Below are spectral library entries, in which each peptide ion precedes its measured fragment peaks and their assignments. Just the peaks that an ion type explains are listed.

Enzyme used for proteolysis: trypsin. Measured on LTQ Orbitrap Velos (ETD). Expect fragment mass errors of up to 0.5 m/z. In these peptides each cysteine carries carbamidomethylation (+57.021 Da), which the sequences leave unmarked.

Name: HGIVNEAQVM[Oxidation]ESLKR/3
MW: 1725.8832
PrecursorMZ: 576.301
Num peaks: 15
424.41 304 c4+
487.28 316 z4+
538.30 398 c5+
616.35 372 z5+
667.47 504 c6+
738.38 281 c7+
763.46 323 z6+
787.72 999 z14++
965.54 364 c9+
990.47 194 z8+
1061.56 486 z9+
1112.52 587 c10+
1190.55 360 z10+
1241.63 677 c11+
1569.81 960 c14+
Match confidence: 99%